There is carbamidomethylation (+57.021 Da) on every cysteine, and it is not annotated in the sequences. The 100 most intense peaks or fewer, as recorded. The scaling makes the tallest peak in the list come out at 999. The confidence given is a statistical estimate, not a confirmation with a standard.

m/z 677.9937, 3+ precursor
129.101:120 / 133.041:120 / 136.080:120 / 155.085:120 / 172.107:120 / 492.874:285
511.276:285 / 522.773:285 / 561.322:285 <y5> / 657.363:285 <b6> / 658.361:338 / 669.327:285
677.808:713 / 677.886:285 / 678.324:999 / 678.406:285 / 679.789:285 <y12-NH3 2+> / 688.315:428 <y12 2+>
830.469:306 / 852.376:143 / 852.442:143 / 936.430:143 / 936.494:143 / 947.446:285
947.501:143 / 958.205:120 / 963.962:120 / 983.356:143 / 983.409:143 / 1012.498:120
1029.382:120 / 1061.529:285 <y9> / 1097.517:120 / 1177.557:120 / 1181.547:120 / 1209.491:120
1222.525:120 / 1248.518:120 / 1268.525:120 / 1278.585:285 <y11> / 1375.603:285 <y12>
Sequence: GKLETQPGCNEEQTLEAK
Match probability: 60%
Neutral mass: 2030.959 Da

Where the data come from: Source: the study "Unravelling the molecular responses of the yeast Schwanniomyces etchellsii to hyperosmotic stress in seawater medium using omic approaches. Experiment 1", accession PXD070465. Sample details: organism: Schwanniomyces etchellsii; strain: CECT 11406; material: yeast cells. Protein digestion was performed with trypsin. The spectra were recorded on TripleTOF 6600+.